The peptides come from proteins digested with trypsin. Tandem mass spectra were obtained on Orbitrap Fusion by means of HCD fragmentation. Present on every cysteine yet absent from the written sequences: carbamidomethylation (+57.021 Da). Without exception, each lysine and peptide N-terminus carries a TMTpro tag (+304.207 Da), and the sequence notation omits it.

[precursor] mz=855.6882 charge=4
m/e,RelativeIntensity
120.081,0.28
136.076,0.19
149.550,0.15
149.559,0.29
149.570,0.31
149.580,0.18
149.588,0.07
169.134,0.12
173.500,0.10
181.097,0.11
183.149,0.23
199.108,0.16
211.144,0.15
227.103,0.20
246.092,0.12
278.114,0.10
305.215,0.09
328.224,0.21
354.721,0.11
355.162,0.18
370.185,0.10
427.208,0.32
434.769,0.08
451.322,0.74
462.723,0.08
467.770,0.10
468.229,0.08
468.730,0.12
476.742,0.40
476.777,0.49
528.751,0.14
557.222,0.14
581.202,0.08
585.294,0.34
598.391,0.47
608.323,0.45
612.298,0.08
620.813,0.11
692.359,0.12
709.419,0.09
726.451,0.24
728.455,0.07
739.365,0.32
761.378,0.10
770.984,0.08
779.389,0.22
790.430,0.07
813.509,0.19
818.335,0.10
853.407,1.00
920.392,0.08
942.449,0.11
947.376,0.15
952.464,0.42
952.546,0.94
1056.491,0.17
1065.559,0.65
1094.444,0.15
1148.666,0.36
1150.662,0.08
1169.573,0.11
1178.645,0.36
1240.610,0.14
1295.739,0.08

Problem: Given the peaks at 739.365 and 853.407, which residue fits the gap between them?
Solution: The step is 114.042; asparagine (N) has residue mass 114.043 and matches it.

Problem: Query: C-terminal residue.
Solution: Lysine, i.e. K.

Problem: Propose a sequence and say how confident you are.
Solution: SSEMNVLIPTEGGDFNEFPVPEQFK
How sure: firm, 99%
Next best: none

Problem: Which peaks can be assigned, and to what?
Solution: y1 451.32 | y2 598.39 | y3 726.45 | y5 952.55 | y5^2 476.78 | y7 1148.67 | y8 1295.74 | b3 608.32 | b4 739.37 | b5 853.41 | b7 1065.56 | b8 1178.65 | y3-17 709.42 | y5-18^2 467.77 | internal PT-18 181.10 | internal IP-28 183.15 | internal PT 199.11 | internal IP 211.14 | internal PE 227.10 | internal MN 246.09 | internal PEQ 355.16 | internal PTEGGD 557.22 | immonium F 120.08 | cleaved tag 305.22